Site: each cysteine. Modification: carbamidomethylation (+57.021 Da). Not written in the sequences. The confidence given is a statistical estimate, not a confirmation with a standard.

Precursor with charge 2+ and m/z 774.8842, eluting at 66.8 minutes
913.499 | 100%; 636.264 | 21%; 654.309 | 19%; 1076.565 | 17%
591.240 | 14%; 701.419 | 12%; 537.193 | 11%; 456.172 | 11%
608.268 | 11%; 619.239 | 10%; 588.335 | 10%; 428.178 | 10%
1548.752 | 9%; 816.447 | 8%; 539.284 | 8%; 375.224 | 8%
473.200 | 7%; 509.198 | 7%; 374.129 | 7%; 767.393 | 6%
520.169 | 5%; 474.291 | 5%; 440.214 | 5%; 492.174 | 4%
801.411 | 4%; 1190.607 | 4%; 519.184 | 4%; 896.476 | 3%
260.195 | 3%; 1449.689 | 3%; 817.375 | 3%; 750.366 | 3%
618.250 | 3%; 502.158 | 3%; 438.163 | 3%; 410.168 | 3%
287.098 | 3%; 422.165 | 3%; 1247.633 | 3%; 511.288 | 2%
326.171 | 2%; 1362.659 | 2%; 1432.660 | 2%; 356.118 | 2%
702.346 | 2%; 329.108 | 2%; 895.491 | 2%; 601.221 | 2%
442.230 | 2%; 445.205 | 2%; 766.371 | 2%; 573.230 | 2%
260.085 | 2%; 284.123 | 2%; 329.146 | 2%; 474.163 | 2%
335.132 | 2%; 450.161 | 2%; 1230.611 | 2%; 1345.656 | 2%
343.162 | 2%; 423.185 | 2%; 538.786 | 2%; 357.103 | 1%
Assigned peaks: 260.195 (y2); 284.123 (b3-18); 287.098 (DGN internal); 326.171 (PDL internal); 329.146 (NVD internal); 343.162 (DLN internal); 374.129 (SDGN internal); 375.224 (y3); 440.214 (PDLN internal); 442.230 (DLNV internal); 445.205 (a5); 450.161 (DGNY internal); 456.172 (b5-17); 473.200 (b5); 474.291 (y4); 538.786 (y9(2+)); 539.284 (PDLNV internal); 588.335 (y5); 608.268 (a6); 618.250 (b6-18); 619.239 (b6-17); 636.264 (b6); 654.309 (PDLNVD internal); 701.419 (y6); 766.371 (precursor-17(2+)); 816.447 (y7); 895.491 (y8-18); 896.476 (y8-17); 913.499 (y8); 1076.565 (y9); 1190.607 (y10); 1230.611 (y11-17); 1247.633 (y11); 1362.659 (y12); 1432.660 (y13-17); 1449.689 (y13); 1548.752 (precursor)
Hits:
  VSDGNYPDLNVDIK: 99%
Molecular formula: C67H105N17O25; Mass error: +4.6 ppm; Intensity explained: 75%; Backbone bonds with an ion: 12 of 13; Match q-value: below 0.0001; Source protein: Protein sey1 (sey1, Q9UTE0); Measured neutral mass: 1547.754 Da

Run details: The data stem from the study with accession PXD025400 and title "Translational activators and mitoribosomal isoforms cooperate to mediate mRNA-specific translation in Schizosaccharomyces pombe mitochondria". The sample was prepared from Schizosaccharomyces pombe 927. Experimental condition: material: mitochondria; extract: anti-cMyc immunoprecipitate. The proteins had been digested by trypsin. Data acquired on timsTOF Pro.